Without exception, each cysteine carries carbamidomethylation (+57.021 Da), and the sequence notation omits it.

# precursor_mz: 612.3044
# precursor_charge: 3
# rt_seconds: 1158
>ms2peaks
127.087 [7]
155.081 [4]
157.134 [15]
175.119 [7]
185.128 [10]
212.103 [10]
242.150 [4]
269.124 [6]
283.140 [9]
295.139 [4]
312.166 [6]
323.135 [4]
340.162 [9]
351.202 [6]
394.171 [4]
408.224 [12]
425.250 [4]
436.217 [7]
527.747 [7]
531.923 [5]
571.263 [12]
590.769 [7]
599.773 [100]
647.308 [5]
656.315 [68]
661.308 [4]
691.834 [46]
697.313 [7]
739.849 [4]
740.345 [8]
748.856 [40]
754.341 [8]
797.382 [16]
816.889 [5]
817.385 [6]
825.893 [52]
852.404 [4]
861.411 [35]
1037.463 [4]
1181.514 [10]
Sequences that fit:
1) IAGPNALGSGGSRSSSSSSR | 0.99
Modified residues: none
Formula: C71H123N27O30
Explained intensity: 91%
Neutral mass: 1833.891 Da
Order not shown by the fragments: G10-R13
Fragment annotation: y(13)(2+) at 599.77 | y(14)(2+) at 656.32 | y(18)(2+) at 825.89 | y(15)(2+) at 691.83 | y(16)(2+) at 748.86 | y(19)(2+) at 861.41 | y(17)(2+) at 797.38 | a(2) at 157.13 | y(12)(2+) at 571.26 | b(2) at 185.13 | int PN at 212.10 | y(13)-17 at 1181.51 | int PNA at 283.14 | int AGPN at 340.16 | y(16)-17(2+) at 740.35 | y(4) at 436.22 | y(7) at 697.31 | y(11)(2+) at 527.75 | y(1) at 175.12 | y(13)-18(2+) at 590.77 | int GP-28 at 127.09 | y(18)-17(2+) at 817.39 | int GPN at 269.12 | y(18)-18(2+) at 816.89 | y(17)(3+) at 531.92 | y(14)-18(2+) at 647.31 | y(19)-18(2+) at 852.40 | y(16)-18(2+) at 739.85 | y(11)-17 at 1037.46 | b(3) at 242.15 | int GP at 155.08

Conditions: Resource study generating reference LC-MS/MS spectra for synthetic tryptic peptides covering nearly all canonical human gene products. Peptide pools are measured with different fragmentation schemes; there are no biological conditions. Conditions of this sample: run type: standard. Frag. method: HCD. The peptides are synthetic standards.